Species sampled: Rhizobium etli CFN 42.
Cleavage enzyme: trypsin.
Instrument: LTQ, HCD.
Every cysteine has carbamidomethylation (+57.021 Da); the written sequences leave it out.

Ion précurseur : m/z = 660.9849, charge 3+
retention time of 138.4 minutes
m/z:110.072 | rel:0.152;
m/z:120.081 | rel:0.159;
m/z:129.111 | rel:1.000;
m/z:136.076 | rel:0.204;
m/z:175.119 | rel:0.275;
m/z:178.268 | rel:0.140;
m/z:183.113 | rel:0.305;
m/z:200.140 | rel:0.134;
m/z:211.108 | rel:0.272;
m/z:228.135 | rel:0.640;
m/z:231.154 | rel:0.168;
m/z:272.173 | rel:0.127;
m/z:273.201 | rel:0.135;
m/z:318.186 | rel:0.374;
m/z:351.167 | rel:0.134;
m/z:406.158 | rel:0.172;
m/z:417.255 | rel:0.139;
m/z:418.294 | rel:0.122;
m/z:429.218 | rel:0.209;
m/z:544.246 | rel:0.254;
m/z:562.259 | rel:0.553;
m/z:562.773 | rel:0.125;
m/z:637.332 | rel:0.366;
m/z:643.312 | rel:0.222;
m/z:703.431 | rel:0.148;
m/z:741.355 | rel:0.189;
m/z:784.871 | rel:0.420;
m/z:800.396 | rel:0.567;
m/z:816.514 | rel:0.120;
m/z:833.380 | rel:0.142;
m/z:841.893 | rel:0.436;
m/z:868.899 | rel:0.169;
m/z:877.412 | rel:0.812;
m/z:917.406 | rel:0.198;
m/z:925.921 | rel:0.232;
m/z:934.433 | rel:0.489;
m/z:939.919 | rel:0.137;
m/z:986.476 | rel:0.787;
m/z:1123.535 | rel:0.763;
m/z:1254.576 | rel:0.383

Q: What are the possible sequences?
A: LNANSNLMHWYGELYR
Conf.: almost certain
Alternatives: -

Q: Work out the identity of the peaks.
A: y14^2 = 877.412 | y7 = 986.476 | y8 = 1123.535 | b2 = 228.135 | y6 = 800.396 | y15^2 = 934.433 | y13^2 = 841.893 | y12^2 = 784.871 | y9 = 1254.576 | y5 = 637.332 | y1 = 175.119 | b2-NH3 = 211.108 | y15-NH3^2 = 925.921 | imm. Y = 136.076 | y11^2 = 741.355 | y14-NH3^2 = 868.899 | imm. H = 110.072 | y13-NH3^2 = 833.380 | a2 = 200.140